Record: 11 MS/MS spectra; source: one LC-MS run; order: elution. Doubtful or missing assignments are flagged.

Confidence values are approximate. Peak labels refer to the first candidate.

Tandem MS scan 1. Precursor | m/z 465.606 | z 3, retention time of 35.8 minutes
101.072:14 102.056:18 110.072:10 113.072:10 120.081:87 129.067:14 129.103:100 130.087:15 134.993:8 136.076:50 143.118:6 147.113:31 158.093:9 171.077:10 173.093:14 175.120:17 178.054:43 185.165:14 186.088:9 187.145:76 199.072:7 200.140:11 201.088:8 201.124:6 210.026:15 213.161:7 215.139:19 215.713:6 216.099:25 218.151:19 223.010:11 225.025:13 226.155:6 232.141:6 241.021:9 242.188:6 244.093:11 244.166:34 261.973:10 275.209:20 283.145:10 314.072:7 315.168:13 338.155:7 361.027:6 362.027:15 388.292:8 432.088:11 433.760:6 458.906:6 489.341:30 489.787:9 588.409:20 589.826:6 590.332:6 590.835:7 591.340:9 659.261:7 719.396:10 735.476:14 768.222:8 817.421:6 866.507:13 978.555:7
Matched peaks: 101.072 is Q immonium, 129.103 is y1-H2O, 130.087 is y1-NH3, 147.113 is y1, 187.145 is a2, 215.139 is b2, 226.155 is y2-H2O, 244.166 is y2, 433.760 is y8++, 590.835 is y11++, 591.340 is y11++ iso1, 866.507 is y8
Match: TLAKDPQANVLPK
Assignment confidence: leaning
Neutral mass: 1393.796 Da

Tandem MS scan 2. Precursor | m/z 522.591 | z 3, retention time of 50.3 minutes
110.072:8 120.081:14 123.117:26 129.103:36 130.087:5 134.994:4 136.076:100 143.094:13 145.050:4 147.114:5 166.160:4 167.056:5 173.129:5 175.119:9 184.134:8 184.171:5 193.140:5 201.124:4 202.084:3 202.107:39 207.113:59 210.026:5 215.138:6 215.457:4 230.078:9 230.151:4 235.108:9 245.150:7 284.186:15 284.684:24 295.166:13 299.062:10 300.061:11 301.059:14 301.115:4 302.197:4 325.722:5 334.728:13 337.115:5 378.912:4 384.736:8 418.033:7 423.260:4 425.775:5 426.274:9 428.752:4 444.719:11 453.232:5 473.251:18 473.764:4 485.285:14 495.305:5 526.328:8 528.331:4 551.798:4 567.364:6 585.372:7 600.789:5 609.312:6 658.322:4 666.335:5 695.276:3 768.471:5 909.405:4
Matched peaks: 110.072 is H immonium, 136.076 is Y immonium, 207.113 is a2, 235.108 is b2, 295.166 is y2, 301.115 is internal-NDA, 423.260 is y3, 551.798 is y9++, 609.312 is y10++, 666.335 is y11++
Match: AYNDAQEHLTKYL
Assignment confidence: leaning
Neutral mass: 1564.751 Da

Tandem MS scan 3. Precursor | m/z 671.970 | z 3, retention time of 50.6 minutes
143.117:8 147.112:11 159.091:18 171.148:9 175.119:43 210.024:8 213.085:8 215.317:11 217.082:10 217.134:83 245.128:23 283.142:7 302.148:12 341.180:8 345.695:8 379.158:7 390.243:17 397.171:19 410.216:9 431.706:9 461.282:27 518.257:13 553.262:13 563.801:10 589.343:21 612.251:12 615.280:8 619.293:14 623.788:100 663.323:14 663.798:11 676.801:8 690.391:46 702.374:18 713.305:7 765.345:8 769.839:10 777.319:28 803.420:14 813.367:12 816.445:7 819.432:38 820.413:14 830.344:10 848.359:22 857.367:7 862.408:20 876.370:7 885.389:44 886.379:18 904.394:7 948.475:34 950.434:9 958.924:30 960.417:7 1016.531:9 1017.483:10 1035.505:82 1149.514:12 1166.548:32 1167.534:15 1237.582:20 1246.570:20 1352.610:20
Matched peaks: 159.091 is W immonium, 175.119 is y1, 217.082 is internal-SE, 217.134 is a2, 245.128 is b2, 302.148 is b3, 345.695 is y6++, 379.158 is internal-FGSS, 390.243 is y3, 410.216 is y7++, 461.282 is y4, 518.257 is y9++, 589.343 is y5, 619.293 is y11++, 676.801 is y12++, 690.391 is y6, 769.839 is y13++, 777.319 is b7, 813.367 is y14++, 819.432 is y7, 830.344 is b8-H2O, 848.359 is b8, 885.389 is y16++, 948.475 is y8, 958.924 is y17++, 1017.483 is y9-H2O, 1035.505 is y9, 1149.514 is y10-NH3, 1166.548 is y10, 1237.582 is y11, 1352.610 is y12
Match: PFGSSWDAMSEETQASKR
Assignment confidence: confident
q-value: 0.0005; Neutral mass: 2012.888 Da; Order not fixed by the main ion series: S16-K17

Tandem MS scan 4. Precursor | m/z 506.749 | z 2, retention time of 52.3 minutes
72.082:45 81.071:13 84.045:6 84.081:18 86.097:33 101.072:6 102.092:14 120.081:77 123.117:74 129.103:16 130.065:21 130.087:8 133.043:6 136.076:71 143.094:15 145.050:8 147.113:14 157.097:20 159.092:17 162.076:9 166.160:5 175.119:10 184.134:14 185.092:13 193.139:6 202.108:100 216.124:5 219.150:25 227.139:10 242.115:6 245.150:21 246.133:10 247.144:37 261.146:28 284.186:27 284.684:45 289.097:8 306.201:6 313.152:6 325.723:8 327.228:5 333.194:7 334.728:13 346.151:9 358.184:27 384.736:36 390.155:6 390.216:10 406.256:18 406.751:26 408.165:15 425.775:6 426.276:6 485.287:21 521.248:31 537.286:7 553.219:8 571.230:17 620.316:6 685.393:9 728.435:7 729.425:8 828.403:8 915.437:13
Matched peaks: 84.081 is K-NH3 immonium, 120.081 is F immonium, 129.103 is y1-H2O, 130.087 is y1-NH3, 136.076 is Y immonium, 147.113 is y1, 157.097 is a2, 159.092 is W immonium, 185.092 is b2, 242.115 is b3, 313.152 is b4, 333.194 is y2, 390.216 is y3, 537.286 is y4, 828.403 is y7, 915.437 is y8
Match: PSGAYFGWK
Assignment confidence: confident
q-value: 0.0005; Neutral mass: 1011.483 Da; Order not fixed by the main ion series: none

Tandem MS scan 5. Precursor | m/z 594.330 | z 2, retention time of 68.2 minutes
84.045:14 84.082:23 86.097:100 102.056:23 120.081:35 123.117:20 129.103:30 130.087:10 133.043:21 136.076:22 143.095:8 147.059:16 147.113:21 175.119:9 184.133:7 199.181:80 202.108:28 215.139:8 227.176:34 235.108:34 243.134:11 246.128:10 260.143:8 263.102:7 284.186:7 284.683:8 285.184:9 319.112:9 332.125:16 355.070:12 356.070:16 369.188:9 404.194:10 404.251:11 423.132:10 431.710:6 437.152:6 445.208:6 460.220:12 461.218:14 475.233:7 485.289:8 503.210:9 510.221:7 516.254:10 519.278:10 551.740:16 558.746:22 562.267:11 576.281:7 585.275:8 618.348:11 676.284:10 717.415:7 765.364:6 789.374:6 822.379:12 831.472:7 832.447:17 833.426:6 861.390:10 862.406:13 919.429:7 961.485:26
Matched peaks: 84.082 is K-NH3 immonium, 86.097 is L/I immonium, 129.103 is y1-H2O, 130.087 is y1-NH3, 147.113 is y1, 199.181 is a2, 227.176 is b2, 260.143 is y5++, 404.251 is y4, 519.278 is y5, 618.348 is y6, 717.415 is y7, 832.447 is y8, 961.485 is y9
Match: LLQ(deam)DVVDGLSK
Assignment confidence: confident
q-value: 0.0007; Neutral mass: 1186.645 Da; Order not fixed by the main ion series: G8-S10

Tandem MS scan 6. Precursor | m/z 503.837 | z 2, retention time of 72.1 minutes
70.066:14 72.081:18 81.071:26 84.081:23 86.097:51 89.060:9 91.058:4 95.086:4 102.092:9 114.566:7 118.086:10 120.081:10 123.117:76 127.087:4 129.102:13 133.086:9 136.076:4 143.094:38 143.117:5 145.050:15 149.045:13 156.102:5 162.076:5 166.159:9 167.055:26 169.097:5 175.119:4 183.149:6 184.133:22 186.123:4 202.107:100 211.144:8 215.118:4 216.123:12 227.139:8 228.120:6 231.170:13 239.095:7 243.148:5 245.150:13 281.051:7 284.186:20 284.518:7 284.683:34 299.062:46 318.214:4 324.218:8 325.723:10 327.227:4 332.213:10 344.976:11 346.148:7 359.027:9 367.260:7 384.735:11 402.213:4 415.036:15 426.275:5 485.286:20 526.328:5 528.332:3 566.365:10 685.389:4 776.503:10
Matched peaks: 70.066 is P immonium, 72.081 is V immonium, 84.081 is K-NH3 immonium, 86.097 is L/I immonium, 118.086 is y1, 169.097 is b2-NH3, 186.123 is b2, 231.170 is y2, 332.213 is b7++, 566.365 is b6, 776.503 is b8
Match: GKLPAVPIIV
Assignment confidence: leaning
Neutral mass: 1005.659 Da

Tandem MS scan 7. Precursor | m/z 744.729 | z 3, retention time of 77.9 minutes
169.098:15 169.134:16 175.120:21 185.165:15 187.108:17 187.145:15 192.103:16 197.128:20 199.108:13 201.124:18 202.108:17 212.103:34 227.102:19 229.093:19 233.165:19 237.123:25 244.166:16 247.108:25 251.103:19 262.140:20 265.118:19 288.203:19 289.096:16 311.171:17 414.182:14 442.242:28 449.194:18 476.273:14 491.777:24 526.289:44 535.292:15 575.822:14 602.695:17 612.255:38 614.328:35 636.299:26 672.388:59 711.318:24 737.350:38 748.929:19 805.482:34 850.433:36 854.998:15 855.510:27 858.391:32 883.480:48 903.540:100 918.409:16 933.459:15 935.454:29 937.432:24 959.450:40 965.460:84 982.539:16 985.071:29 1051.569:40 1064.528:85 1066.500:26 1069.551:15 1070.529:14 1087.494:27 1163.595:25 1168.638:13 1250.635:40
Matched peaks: 262.140 is y2, 311.171 is internal-PNV, 442.242 is b8++, 476.273 is y4, 491.777 is b9++, 526.289 is b10-H2O++, 535.292 is b10++, 575.822 is b11-H2O++, 636.299 is y5, 672.388 is b6, 737.350 is y6, 850.433 is y7, 883.480 is b8, 965.460 is y8, 982.539 is b9, 1051.569 is b10-H2O, 1064.528 is y9, 1163.595 is y10, 1168.638 is b11, 1250.635 is y11
Match: AFRVPTPNVSVVDLTC(cam)TLDK
Assignment confidence: confident
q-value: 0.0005; Neutral mass: 2231.165 Da; Order not fixed by the main ion series: A1-T6, P7-N8, T17-L18, D19-K20

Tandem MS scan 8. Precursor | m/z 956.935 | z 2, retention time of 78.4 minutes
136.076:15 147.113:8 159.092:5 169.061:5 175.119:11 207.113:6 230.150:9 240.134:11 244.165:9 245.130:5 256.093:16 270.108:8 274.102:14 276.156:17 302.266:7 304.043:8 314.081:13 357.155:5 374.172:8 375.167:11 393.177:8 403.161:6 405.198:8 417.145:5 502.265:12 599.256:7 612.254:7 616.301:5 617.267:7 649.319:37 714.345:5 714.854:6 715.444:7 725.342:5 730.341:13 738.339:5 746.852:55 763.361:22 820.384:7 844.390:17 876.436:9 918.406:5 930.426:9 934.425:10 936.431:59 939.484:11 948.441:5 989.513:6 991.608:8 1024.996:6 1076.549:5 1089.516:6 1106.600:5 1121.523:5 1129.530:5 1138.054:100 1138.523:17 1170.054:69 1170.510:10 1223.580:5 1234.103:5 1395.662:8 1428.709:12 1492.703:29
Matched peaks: 169.061 is b2-H2O, 256.093 is b3-H2O, 270.108 is internal-PGD, 274.102 is b3, 276.156 is y2, 374.172 is internal-PFE, 403.161 is b4-H2O, 405.198 is y3, 417.145 is internal-PGDM(ox), 502.265 is internal-PFEK, 649.319 is y5, 714.854 is y13-CH4SO++, 738.339 is y13-NH3++, 746.852 is y13++, 763.361 is y6, 820.384 is y14++, 876.436 is y7, 989.513 is y8, 1076.549 is y9, 1223.580 is y10, 1395.662 is y12, 1492.703 is y13
Match: EGSFPGDM(ox)SLINPFEKE
Assignment confidence: confident
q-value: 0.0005; Neutral mass: 1911.855 Da; Order not fixed by the main ion series: E1-S3, G6-D7, P13-F14, K16-E17

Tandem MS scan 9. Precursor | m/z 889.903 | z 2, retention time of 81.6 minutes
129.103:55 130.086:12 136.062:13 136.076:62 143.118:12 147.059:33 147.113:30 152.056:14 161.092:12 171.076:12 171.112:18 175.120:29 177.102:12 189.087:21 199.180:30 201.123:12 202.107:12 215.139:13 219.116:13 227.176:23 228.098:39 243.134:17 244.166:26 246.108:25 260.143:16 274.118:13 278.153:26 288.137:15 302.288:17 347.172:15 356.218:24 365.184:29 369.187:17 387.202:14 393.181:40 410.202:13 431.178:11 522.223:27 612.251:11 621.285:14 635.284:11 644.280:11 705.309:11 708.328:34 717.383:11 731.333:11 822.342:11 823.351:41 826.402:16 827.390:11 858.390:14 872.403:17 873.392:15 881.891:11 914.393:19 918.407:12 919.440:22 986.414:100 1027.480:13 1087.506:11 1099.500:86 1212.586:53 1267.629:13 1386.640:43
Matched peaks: 129.103 is y1-H2O, 130.086 is y1-NH3, 136.076 is Y immonium, 147.113 is y1, 161.092 is a2, 171.076 is b2-H2O, 189.087 is b2, 199.180 is internal-LI-CO, 227.176 is internal-LI, 228.098 is b3-H2O, 246.108 is b3, 260.143 is y2-H2O, 278.153 is y2, 288.137 is internal-C(pam)L, 365.184 is a4, 393.181 is b4, 431.178 is internal-DSVE, 522.223 is y4, 621.285 is y5, 708.328 is y6, 823.351 is y7, 986.414 is y8, 1099.500 is y9, 1212.586 is y10, 1386.640 is b12
Match: STGFC(pam)LIYDSVEDMK
Assignment confidence: leaning
Neutral mass: 1777.791 Da

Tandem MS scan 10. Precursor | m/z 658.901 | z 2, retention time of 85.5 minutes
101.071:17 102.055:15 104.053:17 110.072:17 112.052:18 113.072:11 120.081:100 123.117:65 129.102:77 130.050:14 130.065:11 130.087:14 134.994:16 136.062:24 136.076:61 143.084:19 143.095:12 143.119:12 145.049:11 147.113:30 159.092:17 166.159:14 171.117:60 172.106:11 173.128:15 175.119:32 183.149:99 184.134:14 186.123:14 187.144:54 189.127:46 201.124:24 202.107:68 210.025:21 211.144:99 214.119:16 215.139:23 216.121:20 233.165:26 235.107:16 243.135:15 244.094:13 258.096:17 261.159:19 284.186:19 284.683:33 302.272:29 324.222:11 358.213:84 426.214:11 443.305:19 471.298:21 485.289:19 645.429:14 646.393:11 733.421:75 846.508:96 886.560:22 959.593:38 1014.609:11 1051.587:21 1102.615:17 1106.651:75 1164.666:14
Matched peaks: 120.081 is F immonium, 175.119 is y1, 183.149 is a2, 211.144 is b2, 358.213 is b3, 443.305 is a4, 471.298 is b4, 646.393 is y6, 733.421 is y7, 846.508 is y8, 959.593 is y9, 1106.651 is y10
Match: PLFILSTVALSR
Assignment confidence: confident
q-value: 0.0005; Neutral mass: 1315.787 Da; Order not fixed by the main ion series: P1-L2, T7-S11

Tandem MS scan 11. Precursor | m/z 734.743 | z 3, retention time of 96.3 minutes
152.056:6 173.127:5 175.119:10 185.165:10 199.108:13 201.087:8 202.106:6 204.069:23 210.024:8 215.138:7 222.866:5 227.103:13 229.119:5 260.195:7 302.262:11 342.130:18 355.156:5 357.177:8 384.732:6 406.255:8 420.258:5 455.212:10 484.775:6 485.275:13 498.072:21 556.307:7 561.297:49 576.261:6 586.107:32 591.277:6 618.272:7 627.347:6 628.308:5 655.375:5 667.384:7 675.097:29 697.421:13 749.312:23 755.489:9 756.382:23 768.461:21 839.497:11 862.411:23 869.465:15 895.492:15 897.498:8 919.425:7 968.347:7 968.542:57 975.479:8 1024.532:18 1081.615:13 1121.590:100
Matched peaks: 185.165 is a2, 199.108 is internal-PE-CO, 201.087 is internal-AE, 227.103 is internal-PE, 229.119 is internal-DL, 260.195 is y2, 342.130 is internal-PED, 357.177 is internal-AN(deam)GL, 384.732 is b8++, 420.258 is b9++, 455.212 is internal-IPED, 484.775 is b10++, 561.297 is y9++, 618.272 is internal-PEDLY, 667.384 is y5, 697.421 is b7, 749.312 is internal-PEDLYM, 768.461 is b8, 839.497 is b9, 895.492 is y7, 968.542 is b10, 1024.532 is y8, 1081.615 is b11, 1121.590 is y9
Match: VLKAN(deam)GLAAEIPEDLYMLIK
Assignment confidence: leaning
Neutral mass: 2201.207 Da

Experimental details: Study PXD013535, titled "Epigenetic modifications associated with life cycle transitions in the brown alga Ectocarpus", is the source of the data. The sample originates from Ectocarpus siliculosus. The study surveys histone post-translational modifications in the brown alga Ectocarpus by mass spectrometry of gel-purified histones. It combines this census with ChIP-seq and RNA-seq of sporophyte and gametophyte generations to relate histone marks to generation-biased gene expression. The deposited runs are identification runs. The proteins had been digested by trypsin. Spectra were acquired by HCD fragmentation; the instrument was Q Exactive HF-X.